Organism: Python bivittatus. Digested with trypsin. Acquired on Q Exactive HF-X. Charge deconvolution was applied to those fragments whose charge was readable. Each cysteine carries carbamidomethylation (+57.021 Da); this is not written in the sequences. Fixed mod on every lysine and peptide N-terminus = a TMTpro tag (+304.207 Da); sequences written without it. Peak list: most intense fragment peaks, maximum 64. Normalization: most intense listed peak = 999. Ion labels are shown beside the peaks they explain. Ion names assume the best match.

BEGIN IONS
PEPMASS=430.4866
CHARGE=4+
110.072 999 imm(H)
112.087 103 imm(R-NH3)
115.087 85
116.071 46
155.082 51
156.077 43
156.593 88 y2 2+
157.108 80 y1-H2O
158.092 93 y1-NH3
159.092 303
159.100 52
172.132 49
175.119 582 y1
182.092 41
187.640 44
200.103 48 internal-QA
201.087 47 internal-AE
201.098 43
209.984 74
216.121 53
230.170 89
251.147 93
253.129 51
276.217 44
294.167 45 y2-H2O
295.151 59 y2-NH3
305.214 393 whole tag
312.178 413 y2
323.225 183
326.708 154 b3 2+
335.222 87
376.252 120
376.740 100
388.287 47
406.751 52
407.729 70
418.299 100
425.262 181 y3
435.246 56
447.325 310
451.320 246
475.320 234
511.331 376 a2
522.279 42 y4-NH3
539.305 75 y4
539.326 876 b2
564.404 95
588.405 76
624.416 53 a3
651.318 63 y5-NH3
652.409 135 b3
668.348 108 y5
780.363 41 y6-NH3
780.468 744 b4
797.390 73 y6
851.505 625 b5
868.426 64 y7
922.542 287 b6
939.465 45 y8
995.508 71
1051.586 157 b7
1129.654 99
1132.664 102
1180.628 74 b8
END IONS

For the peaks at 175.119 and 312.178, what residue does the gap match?
The spacing comes out at 137.059. That corresponds to histidine (H), residue mass 137.059.

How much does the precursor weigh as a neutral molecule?
1717.917 Da = 4 × (m/z − 1.00728).

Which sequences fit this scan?
1) PHIQAAEENLHR | 0.99

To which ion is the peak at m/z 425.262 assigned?
The ion at m/z 425.262 is y3, corresponding to the last 3 residues (LHR), charge 1+.

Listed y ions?
y1, y2, y3, y4, y5, y6, y7 and y8.

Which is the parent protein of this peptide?
MICOS complex subunit MIC60 (IMMT, A0A9F2RAL8), residues 326 to 337.